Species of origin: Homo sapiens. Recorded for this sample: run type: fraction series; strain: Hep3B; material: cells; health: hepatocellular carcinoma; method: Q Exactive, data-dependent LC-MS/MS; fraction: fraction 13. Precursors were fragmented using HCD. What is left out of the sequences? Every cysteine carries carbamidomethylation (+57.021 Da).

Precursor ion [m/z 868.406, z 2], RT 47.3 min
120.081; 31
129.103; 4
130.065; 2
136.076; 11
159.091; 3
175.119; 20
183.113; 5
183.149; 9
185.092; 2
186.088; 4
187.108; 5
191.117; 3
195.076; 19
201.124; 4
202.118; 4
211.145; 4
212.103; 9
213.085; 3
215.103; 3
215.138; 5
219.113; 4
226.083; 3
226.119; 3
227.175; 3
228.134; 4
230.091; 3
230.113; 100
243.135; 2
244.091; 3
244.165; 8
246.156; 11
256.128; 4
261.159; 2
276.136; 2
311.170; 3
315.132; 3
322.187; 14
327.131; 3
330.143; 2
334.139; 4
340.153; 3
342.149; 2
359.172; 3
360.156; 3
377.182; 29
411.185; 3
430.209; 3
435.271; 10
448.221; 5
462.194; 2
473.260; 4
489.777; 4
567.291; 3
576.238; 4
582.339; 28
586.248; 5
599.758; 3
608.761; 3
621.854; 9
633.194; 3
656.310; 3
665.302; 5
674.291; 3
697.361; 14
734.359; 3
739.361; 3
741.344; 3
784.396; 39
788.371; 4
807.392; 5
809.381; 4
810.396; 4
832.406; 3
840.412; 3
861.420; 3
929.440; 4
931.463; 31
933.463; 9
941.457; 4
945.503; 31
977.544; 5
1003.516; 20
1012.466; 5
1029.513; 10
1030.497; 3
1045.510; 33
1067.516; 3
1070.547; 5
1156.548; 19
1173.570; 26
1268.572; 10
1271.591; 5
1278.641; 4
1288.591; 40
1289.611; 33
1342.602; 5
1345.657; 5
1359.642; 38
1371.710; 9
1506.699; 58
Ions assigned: {"immonium F": 120.08, "y1": 175.12, "internal-FA-CO": 191.12, "a2": 202.12, "b2-H2O": 212.10, "b2-NH3": 213.09, "internal-FA": 219.11, "b2": 230.11, "internal-DQ": 244.09, "internal-FL": 261.16, "internal-QF": 276.14, "internal-ADQ": 315.13, "y2": 322.19, "internal-FAD": 334.14, "b3-H2O": 359.17, "b3-NH3": 360.16, "b3": 377.18, "b4-H2O": 430.21, "y3": 435.27, "b4": 448.22, "y4": 582.34, "y5": 697.36, "y6": 784.40, "y7": 931.46, "y8": 1045.51, "y9-NH3": 1156.55, "y9": 1173.57, "y10": 1288.59, "y11-NH3": 1342.60, "y11": 1359.64, "y12": 1506.70}
Assignment: TQFADQNFSDFLFR, firm
PTMs: none
Elemental formula: C80H110N20O24
Monoisotopic mass: 1734.8002 Da
Share of listed intensity explained: 60%
Bonds covered: 12 of 13
Protein's organism: Homo sapiens
Precursor neutral mass: 1734.797 Da
Order not fixed by the main ion series: T1-Q2